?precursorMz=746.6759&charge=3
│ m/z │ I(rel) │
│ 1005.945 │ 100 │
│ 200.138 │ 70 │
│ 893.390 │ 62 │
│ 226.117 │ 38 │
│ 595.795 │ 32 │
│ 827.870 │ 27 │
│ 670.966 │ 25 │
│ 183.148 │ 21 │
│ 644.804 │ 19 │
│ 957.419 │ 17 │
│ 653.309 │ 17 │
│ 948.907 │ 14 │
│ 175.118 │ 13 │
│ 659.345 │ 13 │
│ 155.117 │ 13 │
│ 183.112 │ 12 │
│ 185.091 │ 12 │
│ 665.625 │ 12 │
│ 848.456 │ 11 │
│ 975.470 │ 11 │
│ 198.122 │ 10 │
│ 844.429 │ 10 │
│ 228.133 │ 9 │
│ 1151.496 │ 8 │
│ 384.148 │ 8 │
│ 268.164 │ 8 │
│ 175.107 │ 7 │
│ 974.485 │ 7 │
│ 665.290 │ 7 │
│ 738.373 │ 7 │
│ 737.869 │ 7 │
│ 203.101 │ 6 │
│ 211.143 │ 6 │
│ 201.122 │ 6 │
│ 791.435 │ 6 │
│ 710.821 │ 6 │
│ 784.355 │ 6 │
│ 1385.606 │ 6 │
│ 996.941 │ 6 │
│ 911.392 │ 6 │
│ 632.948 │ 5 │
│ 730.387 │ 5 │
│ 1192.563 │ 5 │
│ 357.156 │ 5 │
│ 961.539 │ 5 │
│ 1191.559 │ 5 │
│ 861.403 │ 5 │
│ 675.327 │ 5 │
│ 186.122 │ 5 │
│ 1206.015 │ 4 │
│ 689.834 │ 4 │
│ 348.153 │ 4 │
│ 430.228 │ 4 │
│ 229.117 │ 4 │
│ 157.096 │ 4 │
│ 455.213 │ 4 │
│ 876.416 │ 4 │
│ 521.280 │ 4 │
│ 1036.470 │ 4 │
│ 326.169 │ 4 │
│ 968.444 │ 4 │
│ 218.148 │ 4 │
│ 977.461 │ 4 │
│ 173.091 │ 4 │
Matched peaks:
mz,ion
175.118,y1 +R
521.280,y4 +QAF
876.416,y7 +EPE
595.795,y10++ +TGR
653.309,y11++ +D
710.821,y12++ +D
784.355,y13++ +F
827.870,y14++ +S
893.390,y15++ +M
957.419,y16++ +Q
1005.945,y17++ +P
670.966,y17+++
228.133,b2 +NI
948.907,y16-NH3++
996.941,y17-H2O++
200.138,a2
183.148,int. IP-CO
198.122,int. PQ-CO
211.143,int. IP
226.117,int. PQ
357.156,int. PQM
First choice: NIPQMSFDDTGREPEQAFR
How sure: strong, 90%
PTMs: none
Elemental formula: C95H144N28O33S
Error: -5.0 ppm
Bond coverage: 11 of 18
Taxon: Sparus aurata
Order taken from the database: N1-I2, T10-R12, E13-E15, Q16-F18

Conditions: organism=Sparus aurata. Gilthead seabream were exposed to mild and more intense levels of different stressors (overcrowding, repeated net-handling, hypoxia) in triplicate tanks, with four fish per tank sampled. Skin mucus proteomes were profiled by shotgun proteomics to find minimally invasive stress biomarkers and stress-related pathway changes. Experimental condition: material: skin mucus; treatment: hypoxia. Digestion of the proteins employed trypsin. Analysis was carried out on Q Exactive.